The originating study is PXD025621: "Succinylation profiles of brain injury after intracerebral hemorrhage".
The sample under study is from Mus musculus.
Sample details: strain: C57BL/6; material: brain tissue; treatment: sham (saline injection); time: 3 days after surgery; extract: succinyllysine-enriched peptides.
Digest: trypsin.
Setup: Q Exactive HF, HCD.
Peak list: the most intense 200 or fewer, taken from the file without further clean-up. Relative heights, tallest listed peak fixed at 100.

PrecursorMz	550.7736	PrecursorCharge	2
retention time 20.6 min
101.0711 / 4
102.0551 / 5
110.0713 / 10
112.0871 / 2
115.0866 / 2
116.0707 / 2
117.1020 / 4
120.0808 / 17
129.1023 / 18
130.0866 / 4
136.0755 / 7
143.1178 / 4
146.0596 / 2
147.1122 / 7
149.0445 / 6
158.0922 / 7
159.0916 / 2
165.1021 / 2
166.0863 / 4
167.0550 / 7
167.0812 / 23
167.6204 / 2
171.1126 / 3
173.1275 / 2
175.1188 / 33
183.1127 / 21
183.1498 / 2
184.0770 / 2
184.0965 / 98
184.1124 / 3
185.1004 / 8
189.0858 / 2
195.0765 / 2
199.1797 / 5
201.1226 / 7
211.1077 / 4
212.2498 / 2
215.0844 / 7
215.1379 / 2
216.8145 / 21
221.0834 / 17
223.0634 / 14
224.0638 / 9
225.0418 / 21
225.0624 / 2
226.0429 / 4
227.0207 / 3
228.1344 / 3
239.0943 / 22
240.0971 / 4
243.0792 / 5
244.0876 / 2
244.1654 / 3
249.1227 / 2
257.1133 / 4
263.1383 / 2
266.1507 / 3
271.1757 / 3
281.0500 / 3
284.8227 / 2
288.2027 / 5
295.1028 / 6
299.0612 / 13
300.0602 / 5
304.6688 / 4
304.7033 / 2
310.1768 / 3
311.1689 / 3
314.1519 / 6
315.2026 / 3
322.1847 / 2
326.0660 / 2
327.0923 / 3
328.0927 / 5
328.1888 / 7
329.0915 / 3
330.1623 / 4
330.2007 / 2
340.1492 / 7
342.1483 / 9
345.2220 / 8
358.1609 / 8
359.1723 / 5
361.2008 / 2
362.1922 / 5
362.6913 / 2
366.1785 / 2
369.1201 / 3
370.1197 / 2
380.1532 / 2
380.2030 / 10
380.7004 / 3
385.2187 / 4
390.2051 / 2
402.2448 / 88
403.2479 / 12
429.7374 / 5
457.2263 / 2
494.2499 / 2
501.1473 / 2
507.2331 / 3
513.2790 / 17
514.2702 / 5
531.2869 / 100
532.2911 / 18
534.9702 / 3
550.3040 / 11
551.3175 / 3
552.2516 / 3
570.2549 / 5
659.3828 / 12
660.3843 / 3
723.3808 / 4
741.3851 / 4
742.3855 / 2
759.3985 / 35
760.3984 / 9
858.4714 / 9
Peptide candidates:
- [Gln->pyro-Glu]-QMVK[Succinyl]EGGIR | confident
Modified residues: cyclisation to pyroglutamate on the N-terminus and succinylation on K4 | Theoretical neutral mass: 1099.5332 Da | Error: -0.5 ppm | Backbone bonds with an ion: 7 of 8 | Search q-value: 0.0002 | Protein match: Mitochondrial adenyl nucleotide antiporter SLC25A24 (Slc25a24, Q8BMD8) | Position in protein: 238-246 | Taxon: Mus musculus
Marked peaks: 101.0711 imm. Q, 102.0551 imm. E, 112.0871 imm. R-NH3, 143.1178 int(GI-CO), 158.0922 y1-NH3, 171.1126 int(GI), 175.1188 y1, 215.0844 a2, 228.1344 int(GGI), 243.0792 b2, 266.1507 y5²⁺, 271.1757 y2-NH3, 288.2027 y2, 314.1519 a3, 328.1888 int(VK[Succinyl]), 340.1492 int(K[Succinyl]E-H2O), 342.1483 b3, 345.2220 y3, 358.1609 int(K[Succinyl]E), 380.2030 y6²⁺, 385.2187 y4-NH3, 402.2448 y4, 403.2479 y4 isotope, 429.7374 y7²⁺, 457.2263 int(VK[Succinyl]E), 513.2790 y5-H2O, 531.2869 y5, 532.2911 y5 isotope, 570.2549 b4, 741.3851 y6-H2O, 742.3855 y6-H2O isotope, 759.3985 y6, 760.3984 y6 isotope, 858.4714 y7